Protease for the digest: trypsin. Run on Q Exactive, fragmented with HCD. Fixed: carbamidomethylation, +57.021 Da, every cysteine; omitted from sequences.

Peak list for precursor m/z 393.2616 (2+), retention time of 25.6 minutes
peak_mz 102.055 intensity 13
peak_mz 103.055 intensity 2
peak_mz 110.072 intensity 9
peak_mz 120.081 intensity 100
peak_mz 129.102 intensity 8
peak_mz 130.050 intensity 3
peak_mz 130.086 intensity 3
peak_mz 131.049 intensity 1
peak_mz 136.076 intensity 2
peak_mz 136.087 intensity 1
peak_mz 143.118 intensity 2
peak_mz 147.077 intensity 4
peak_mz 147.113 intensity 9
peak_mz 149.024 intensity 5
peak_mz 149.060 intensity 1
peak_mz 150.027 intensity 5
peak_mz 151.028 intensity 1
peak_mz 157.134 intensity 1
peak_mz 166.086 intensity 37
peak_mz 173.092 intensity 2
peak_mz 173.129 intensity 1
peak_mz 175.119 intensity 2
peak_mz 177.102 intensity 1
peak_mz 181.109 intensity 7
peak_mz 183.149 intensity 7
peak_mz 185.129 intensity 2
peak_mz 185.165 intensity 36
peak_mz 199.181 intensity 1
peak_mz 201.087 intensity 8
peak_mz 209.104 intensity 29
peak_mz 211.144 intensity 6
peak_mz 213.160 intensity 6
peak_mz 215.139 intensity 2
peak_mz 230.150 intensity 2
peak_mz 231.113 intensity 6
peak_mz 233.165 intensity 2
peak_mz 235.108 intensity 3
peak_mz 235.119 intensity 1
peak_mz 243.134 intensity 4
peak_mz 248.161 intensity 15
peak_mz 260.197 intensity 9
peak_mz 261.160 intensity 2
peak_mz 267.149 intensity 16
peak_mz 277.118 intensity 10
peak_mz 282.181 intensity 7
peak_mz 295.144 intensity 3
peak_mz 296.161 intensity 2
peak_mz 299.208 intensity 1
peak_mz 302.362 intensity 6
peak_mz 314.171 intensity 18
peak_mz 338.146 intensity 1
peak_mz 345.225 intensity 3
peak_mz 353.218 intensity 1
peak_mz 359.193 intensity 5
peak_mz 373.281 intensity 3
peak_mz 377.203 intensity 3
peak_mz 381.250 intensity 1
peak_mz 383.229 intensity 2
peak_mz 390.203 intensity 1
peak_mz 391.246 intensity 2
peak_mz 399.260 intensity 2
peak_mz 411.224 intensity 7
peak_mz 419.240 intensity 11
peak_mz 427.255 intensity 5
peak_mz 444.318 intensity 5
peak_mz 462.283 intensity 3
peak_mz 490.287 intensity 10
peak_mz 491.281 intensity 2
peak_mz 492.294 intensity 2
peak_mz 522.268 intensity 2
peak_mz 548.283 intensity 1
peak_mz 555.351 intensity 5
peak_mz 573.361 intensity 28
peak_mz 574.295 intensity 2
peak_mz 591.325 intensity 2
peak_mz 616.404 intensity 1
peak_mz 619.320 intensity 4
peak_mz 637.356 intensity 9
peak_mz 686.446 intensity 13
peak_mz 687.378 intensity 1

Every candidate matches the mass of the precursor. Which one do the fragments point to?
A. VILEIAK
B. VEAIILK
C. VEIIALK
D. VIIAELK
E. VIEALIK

Best fit: E

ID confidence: 99%
Assignments: 102.055 imm. E; 129.102 y1-H2O+; 130.086 y1-NH3+; 147.113 y1+; 185.165 a2+; 213.160 b2+; 260.197 y2+; 296.161 internal-IEA-H2O; 314.171 internal-IEA; 373.281 y3+; 427.255 internal-IEAL; 444.318 y4+; 555.351 y5-H2O+; 573.361 y5+; 686.446 y6+